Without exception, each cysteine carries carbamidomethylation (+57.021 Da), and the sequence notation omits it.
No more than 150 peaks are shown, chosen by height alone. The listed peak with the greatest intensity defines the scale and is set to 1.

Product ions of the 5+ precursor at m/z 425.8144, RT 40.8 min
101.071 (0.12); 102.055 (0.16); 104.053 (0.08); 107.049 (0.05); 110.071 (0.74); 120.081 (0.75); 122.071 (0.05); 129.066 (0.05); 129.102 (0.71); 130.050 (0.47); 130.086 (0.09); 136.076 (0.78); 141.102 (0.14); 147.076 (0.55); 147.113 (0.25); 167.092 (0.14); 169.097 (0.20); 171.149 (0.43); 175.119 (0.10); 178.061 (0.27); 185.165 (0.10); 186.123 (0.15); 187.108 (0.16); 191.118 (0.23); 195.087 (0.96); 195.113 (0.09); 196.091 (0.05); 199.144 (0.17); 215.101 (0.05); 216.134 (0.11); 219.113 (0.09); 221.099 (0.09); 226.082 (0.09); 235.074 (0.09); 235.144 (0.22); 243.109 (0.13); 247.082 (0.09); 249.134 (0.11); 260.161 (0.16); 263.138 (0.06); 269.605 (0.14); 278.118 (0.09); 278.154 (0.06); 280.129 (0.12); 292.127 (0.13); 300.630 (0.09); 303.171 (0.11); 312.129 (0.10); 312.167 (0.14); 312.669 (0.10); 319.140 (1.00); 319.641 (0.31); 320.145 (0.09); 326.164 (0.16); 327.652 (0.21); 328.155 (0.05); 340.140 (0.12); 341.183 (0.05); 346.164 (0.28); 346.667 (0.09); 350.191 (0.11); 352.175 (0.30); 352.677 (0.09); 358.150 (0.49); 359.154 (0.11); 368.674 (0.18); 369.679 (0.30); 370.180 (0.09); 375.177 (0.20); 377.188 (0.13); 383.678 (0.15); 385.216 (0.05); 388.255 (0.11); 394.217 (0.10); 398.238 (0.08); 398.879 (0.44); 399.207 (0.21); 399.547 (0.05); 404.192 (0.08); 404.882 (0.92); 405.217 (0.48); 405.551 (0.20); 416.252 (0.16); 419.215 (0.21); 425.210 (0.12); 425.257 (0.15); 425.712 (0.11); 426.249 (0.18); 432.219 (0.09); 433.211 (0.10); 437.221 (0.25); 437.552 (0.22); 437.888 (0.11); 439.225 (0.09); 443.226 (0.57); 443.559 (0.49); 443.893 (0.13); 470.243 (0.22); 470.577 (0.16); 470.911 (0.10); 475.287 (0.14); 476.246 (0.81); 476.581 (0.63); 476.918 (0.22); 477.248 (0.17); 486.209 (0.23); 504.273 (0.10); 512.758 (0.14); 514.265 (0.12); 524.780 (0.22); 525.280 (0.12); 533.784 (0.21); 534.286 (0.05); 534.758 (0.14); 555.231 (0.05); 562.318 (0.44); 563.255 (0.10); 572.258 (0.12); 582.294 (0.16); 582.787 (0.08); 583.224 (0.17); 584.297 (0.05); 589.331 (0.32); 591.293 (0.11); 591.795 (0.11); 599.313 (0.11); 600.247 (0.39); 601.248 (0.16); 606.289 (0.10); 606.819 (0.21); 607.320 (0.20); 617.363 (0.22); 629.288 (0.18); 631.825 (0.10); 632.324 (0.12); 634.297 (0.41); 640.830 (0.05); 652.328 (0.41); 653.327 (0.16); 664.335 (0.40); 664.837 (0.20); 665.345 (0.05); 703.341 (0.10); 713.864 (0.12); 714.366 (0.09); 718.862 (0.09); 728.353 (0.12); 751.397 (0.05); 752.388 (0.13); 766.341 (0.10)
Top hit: GHYQNVVDVREEHSSKLQ
Match probability: 0.99
PTMs: none
Calculated mass: 2124.0348 Da
Mass error: +0.4 ppm
Source protein: Semenogelin-2 (SEMG2, Q02383)
Location: 218-235
Fragment annotation: 147.08 (y1 +Q); 260.16 (y2 +L); 388.26 (y3 +K); 475.29 (y4 +S); 562.32 (y5 +S); 350.19 (y6++ +H); 606.82 (y10++); 404.88 (y10+++); 664.34 (y11++ +D); 443.23 (y11+++); 713.86 (y12++ +V); 476.25 (y12+++); 195.09 (b2 +GH); 358.15 (b3 +Y); 486.21 (b4 +Q); 600.25 (b5 +N); 300.63 (b5++); 433.21 (b11+++); 129.07 (y1-H2O); 130.05 (y1-NH3); 341.18 (y6-H2O++); 340.14 (b3-H2O); 583.22 (b5-NH3); 167.09 (a2); 572.26 (a5); 312.13 (internal HSS); 385.22 (internal VRE); 416.25 (internal SSKL); 514.27 (internal VREE); 101.07 (imm. Q); 102.06 (imm. E); 110.07 (imm. H); 136.08 (imm. Y); 196.09 (b2 13C); 359.15 (b3 13C); 405.22 (y10+++ 13C); 405.55 (y10+++ 13C2); 443.56 (y11+++ 13C); 443.89 (y11+++ 13C2); 476.58 (y12+++ 13C); 476.92 (y12+++ 13C2); 477.25 (y12+++ 13C3); 601.25 (b5 13C); 607.32 (y10++ 13C); 664.84 (y11++ 13C); 714.37 (y12++ 13C)

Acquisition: Sampled organism(s): Homo sapiens. Conditions of this sample: material: ejaculated spermatozoa. Ion dissociation was performed by HCD.